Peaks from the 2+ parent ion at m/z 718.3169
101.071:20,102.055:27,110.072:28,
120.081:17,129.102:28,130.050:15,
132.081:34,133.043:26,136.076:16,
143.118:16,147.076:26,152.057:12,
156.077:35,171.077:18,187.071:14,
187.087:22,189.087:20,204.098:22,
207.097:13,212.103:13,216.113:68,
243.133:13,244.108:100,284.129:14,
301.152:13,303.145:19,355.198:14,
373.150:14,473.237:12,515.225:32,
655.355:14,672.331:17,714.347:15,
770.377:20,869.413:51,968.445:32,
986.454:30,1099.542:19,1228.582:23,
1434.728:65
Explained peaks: immonium E = 102.055 | immonium H = 110.072 | immonium F = 120.081 | immonium C(cam) = 133.043 | y1+ = 156.077 | y2+ = 303.145 | PEK internal = 355.198 | y4+ = 515.225 | PEKPDF internal = 714.347 | y7+ = 869.413 | y9-H2O+ = 1099.542
Rank 1: TGC(+57.02)TFPEKPDFH (90%)
Monoisotopic mass: 1434.6238 Da | Intensity explained: 28% | Bond coverage: 4 of 11 | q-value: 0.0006 | Neutral mass: 1434.619 Da

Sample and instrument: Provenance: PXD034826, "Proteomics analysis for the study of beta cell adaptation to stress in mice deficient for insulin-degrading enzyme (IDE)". The sample is from Mus musculus. Sample conditions: strain: NOD; material: pancreatic islets. Digestion was done with trypsin. Note that the instrument was timsTOF. Multiply charged fragments may be listed at their singly charged m/z, since the data were charge-deconvoluted.